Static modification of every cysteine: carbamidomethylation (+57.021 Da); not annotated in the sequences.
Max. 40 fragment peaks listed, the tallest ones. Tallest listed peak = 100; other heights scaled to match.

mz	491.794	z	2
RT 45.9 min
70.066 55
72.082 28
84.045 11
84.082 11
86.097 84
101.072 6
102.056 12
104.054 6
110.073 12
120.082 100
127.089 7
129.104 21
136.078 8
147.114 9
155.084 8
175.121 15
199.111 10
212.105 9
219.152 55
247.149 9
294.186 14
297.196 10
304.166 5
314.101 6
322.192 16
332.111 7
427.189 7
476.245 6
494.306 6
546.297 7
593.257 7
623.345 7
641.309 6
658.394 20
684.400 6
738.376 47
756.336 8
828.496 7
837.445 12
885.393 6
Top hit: GPGIGAILER 70%; else other 30%
Fragment matches: y1 = 175.121; y2 = 304.166; y6 = 658.394; y8 = 828.496; b2 = 155.084; b3 = 212.105; a2 = 127.089; P immonium = 70.066; E-H2O immonium = 84.045; L/I immonium = 86.097; E immonium = 102.056

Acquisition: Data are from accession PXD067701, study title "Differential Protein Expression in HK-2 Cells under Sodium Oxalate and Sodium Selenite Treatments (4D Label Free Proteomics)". Species: Homo sapiens. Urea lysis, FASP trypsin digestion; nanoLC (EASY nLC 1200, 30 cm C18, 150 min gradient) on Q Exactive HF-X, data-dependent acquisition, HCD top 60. Sample details: strain: HK-2; material: cells; treatment: sodium oxalate. Digestion enzyme: trypsin. Frag. method: HCD.